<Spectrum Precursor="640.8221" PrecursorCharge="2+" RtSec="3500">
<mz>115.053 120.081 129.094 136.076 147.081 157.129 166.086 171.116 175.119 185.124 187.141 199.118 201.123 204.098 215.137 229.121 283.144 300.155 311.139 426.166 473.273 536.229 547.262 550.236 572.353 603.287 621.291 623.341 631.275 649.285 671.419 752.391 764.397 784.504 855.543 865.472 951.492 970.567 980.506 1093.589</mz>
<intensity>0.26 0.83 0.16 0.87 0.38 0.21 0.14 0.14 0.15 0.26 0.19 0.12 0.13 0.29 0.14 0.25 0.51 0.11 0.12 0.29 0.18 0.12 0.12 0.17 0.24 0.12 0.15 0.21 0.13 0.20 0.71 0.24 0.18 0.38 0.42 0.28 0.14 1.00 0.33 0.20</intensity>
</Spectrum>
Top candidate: IDTFGDLTTIGGA
Conf.: 0.70
Could also be: something unlisted, 0.30
Neutral mass: 1279.630 Da
Peak assignments:
| m/z | ion |
|---|---|
| 120.08 | imm F |
| 201.12 | a2 |
| 204.10 | y3 |
| 229.12 | b2 |
| 621.29 | a6 |
| 631.28 | b6-H2O |
| 649.29 | b6 |
| 951.49 | y10 |

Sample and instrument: Cleaved with trypsin.